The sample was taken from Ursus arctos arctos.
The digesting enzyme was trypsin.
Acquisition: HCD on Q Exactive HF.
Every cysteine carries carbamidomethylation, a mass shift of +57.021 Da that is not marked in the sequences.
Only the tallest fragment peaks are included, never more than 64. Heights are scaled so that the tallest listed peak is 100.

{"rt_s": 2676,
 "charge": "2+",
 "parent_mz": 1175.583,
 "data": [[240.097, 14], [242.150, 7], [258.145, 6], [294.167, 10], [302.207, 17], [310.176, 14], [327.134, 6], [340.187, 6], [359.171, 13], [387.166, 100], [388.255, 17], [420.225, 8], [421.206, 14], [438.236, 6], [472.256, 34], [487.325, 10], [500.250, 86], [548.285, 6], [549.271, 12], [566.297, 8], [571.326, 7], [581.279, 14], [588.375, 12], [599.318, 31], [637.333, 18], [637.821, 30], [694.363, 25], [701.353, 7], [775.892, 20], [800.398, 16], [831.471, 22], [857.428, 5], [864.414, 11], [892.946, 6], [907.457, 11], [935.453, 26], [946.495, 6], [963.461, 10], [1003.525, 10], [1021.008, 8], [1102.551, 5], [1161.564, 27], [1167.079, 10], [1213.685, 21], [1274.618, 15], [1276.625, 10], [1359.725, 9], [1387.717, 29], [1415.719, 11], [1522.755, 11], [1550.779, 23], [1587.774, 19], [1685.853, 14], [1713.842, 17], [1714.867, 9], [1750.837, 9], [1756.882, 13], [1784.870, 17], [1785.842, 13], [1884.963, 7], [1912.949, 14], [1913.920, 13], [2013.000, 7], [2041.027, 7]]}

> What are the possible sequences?
RHPYFYAPELLYYAQQYK (confident, 99%)

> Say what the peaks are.
b10++ at 637.821; b11 at 1387.717; b9 at 1161.564; b7 at 935.453; b11++ at 694.363; b12 at 1550.779; b12++ at 775.892; y5 at 637.333; b13 at 1713.842; b14 at 1784.870; y6 at 800.398; b10 at 1274.618; b15 at 1912.949; a13 at 1685.853; b9++ at 581.279; y3-NH3 at 421.206; y2 at 310.176; a14 at 1756.882; y4-NH3 at 549.271; a7 at 907.457; b6 at 864.414; y11 at 1415.719; p-NH3++ at 1167.079; y7 at 963.461; b2 at 294.167; a11 at 1359.725; y3-H2O at 420.225; y4 at 566.297; b16++ at 1021.008; a16 at 2013.000; b16 at 2041.027; b5 at 701.353; b14++ at 892.946; y3 at 438.236; y4-H2O at 548.285; int(YY) at 327.134; int(PEL) at 340.187; b13++ at 857.428; b17++ at 1102.551

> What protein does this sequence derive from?
Albumin (ALB, A0A452QRW5, Ursus americanus), residues 166 to 183; it is shared, with other genes numbering 1.

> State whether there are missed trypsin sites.
1, located after R1.